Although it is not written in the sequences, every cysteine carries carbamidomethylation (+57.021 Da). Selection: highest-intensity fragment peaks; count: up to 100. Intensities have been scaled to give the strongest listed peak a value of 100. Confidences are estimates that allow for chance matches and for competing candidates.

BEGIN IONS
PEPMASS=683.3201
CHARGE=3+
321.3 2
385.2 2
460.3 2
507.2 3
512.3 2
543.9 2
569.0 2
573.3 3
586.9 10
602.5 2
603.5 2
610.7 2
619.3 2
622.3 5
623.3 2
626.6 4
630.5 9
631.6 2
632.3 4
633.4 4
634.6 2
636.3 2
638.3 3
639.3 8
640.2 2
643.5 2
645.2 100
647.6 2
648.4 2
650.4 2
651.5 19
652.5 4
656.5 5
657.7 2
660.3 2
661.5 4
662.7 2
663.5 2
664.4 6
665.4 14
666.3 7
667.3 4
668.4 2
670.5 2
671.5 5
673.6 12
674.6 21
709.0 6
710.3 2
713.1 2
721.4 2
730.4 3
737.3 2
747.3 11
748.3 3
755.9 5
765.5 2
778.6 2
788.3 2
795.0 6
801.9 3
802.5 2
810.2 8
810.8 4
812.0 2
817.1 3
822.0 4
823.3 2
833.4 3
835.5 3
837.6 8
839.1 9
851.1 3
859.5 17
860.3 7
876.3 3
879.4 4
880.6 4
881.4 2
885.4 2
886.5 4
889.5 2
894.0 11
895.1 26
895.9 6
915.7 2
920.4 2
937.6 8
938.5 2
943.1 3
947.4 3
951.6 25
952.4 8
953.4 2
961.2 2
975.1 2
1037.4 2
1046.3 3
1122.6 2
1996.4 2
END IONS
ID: DGSRTDDEAVQREEEAIK - 0.99
Mods: none
Formula: C81H134N26O36
Precursor mass error: -3.4 ppm
Backbone bonds with an ion: 10 of 17
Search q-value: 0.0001
Measured neutral mass: 2046.938 Da
Ions assigned: 586.9 = y10 2+; 632.3 = b6; 645.2 = y17 3+; 651.5 = y11 2+; 709.0 = y12 2+; 747.3 = b7; 748.3 = b7 isotope; 795.0 = b14 2+; 817.1 = y14 2+; 859.5 = b15 2+; 876.3 = b8; 895.1 = y15 2+ or b16 2+; 947.4 = b9; 951.6 = b17 2+; 1046.3 = b10

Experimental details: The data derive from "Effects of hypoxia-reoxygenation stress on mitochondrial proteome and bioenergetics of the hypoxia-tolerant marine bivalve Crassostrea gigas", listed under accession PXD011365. Sample source (organism): Magallana gigas. Recorded for this sample: material: gill mitochondria; extract: phosphoprotein-enriched mitochondrial proteins. The proteins underwent trypsin digestion. MS2 resolution: low (0.5 m/z tolerance).